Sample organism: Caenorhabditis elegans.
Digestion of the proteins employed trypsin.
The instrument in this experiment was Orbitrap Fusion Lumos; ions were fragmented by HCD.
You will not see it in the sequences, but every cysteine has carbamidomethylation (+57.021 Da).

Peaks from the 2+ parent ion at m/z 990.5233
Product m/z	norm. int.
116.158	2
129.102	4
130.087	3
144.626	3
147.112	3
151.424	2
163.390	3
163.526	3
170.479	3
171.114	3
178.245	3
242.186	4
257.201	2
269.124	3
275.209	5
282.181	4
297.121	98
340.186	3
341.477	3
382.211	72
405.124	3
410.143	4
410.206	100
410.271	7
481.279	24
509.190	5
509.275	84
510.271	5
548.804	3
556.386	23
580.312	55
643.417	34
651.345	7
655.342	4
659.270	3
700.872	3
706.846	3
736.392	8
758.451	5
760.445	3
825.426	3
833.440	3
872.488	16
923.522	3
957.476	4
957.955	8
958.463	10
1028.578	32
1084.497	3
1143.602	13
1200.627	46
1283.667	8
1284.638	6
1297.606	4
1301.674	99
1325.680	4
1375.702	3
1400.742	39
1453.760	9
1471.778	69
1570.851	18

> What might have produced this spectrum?
[Gln->pyro-Glu]-QGQIVAVTGDGVNDSPALKK
Match probability: 99%

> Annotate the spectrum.
b4 410.206 | y13 1301.674 | b3 297.121 | b5 509.275 | a4 382.211 | y15 1471.778 | b6 580.312 | y12 1200.627 | y14 1400.742 | y6 643.417 | y10 1028.578 | a5 481.279 | y5 556.386 | y16 1570.851 | y8 872.488 | y11 1143.602 | y15-H2O 1453.760 | y13-H2O 1283.667 | y15(2+) 736.392 | y13(2+) 651.345 | y13-NH3 1284.638 | y2 275.209 | y7 758.451 | internal-PAL 282.181 | internal-LK 242.186 | y1-H2O 129.102 | y1 147.112 | y14(2+) 700.872 | internal-VA 171.114 | a3 269.124 | y1-NH3 130.087 | y2-H2O 257.201

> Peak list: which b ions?
b3, b4, b5 and b6.

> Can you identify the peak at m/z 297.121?
What appears at m/z 297.121 is b3, namely the first 3 residues (QGQ), charge 1+.

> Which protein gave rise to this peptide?
Sodium/potassium-transporting ATPase subunit alpha (eat-6, P90735), residues 681 to 700.

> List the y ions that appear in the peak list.
y1, y2, y5, y6, y7, y8, y10, y11, y12, y13, y14, y15 and y16.